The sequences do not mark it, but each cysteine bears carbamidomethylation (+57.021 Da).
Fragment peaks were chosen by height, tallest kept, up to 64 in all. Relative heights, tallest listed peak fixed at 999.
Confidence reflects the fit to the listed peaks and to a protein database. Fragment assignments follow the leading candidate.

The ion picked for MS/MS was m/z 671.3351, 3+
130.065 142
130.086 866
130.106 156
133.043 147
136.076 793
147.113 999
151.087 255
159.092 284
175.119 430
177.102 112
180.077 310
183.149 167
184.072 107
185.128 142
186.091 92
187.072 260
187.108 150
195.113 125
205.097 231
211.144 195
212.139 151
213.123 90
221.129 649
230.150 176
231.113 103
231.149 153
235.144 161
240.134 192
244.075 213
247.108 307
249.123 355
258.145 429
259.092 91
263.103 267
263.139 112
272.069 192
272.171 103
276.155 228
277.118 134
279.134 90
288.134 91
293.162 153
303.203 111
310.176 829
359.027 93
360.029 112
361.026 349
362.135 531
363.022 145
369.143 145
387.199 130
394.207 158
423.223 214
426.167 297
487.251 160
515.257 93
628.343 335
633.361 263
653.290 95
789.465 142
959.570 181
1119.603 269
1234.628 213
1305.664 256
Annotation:
y1: 147.11
y2: 276.16
y3: 423.22
y5: 633.36
y6: 789.47
y8: 959.57
y9: 1119.60
y10: 1234.63
y11: 1305.66
b2: 230.15
y1-NH3: 130.09
y2-H2O: 258.15
b2-H2O: 212.14
b2-NH3: 213.12
C(cam) immonium: 133.04
What it could be:
- KTFGSGEADCGLRPLFEK (confidence 99%)
Precursor mass error: +0.1 ppm
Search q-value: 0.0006
Species: Equus caballus
Termini: one end was not made by the enzyme

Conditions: Derived from Equus caballus. Digestion: trypsin. The instrument was Q Exactive.